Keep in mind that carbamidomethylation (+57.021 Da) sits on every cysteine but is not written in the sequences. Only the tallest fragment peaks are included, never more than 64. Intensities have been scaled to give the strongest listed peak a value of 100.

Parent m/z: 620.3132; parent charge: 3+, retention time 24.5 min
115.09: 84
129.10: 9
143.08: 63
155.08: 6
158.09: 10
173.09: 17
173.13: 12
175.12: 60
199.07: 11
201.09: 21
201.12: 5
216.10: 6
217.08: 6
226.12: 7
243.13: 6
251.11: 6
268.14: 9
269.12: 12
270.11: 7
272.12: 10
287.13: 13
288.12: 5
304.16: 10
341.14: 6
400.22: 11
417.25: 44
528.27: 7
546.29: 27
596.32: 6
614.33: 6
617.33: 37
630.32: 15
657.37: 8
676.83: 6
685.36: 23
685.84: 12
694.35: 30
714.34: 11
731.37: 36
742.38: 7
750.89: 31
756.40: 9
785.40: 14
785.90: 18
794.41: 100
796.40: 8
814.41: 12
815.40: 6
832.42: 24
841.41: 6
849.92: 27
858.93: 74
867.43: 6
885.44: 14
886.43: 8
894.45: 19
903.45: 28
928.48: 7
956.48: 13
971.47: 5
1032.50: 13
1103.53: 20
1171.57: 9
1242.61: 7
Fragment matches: [(175.12, "y1"), (304.16, "y2"), (417.25, "y3"), (546.29, "y4"), (617.33, "y5"), (731.37, "y6"), (832.42, "y7"), (903.45, "y8"), (1032.50, "y9"), (1103.53, "y10"), (630.32, "y11++"), (694.35, "y12++"), (750.89, "y13++"), (794.41, "y14++"), (858.93, "y15++"), (894.45, "y16++"), (143.08, "b2"), (272.12, "b3"), (756.40, "b7"), (956.48, "b9"), (1242.61, "b12"), (158.09, "y1-NH3"), (287.13, "y2-NH3"), (400.22, "y3-NH3"), (528.27, "y4-H2O"), (714.34, "y6-NH3"), (814.41, "y7-H2O"), (815.40, "y7-NH3"), (885.44, "y8-H2O"), (886.43, "y8-NH3"), (685.84, "y12-NH3++"), (742.38, "y13-NH3++"), (785.40, "y14-H2O++"), (785.90, "y14-NH3++"), (849.92, "y15-H2O++"), (341.14, "b4-H2O"), (115.09, "a2"), (928.48, "a9"), (155.08, "internal AT-H2O"), (173.09, "internal AT"), (199.07, "internal ES-H2O"), (201.09, "internal AE"), (216.10, "internal TN"), (217.08, "internal ES"), (243.13, "internal EL"), (270.11, "internal AES-H2O"), (288.12, "internal AES")]
Possible peptides:
1. AAESLQRAEATNAELER (prob. 0.99)
PTMs: none | Theoretical neutral mass: 1857.9181 Da | Explained intensity: 88% | Backbone bonds with an ion: 16 of 16 | Measured neutral mass: 1857.918 Da | Order not fixed by the main ion series: none

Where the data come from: Conditions of this sample: run type: standard. The fragments were produced by HCD. Source: synthetic peptides.